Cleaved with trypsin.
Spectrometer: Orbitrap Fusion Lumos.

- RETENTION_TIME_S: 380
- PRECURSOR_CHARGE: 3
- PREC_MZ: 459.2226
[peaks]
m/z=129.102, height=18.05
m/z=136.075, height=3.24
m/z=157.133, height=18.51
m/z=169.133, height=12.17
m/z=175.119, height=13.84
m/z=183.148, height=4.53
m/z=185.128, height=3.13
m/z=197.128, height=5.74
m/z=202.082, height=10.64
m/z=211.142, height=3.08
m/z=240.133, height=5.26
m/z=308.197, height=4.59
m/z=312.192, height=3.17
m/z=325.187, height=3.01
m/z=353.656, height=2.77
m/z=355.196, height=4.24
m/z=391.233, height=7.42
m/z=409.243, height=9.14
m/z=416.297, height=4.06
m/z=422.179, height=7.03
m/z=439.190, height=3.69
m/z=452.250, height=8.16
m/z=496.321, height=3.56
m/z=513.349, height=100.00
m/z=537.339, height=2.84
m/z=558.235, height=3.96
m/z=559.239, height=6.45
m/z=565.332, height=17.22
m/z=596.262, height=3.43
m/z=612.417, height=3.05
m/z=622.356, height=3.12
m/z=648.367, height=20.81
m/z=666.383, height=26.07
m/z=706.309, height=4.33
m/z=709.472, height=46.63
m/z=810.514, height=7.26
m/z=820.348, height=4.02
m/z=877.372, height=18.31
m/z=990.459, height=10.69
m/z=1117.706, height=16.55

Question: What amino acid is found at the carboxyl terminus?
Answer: Residue: arginine (R).

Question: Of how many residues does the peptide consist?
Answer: It has 12 residues.

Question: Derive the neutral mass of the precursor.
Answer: Using (m/z − 1.00728) × 3, the mass is 1374.646 Da.

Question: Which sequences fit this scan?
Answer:
1. ALSNLGNFHC[Carbamidomethyl]SR, probability 99%

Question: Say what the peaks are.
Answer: 157.13 a2, 175.12 y1, 185.13 b2, 353.66 y5^2, 422.18 y3, 439.19 y7^2, 559.24 y4, 596.26 y10^2, 706.31 y5, 820.35 y6, 877.37 y7, 990.46 y8

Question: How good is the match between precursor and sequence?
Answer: Against the calculated m/z of 459.2227, the error is -0.2 ppm.

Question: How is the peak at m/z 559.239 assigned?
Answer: m/z 559.239 is due to y4, that is, the last 4 residues (HCSR), charge 1+.

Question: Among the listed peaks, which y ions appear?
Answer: y1, y3, y4, y5, y6, y7, y8 and y10.

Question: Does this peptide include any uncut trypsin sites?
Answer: None were missed.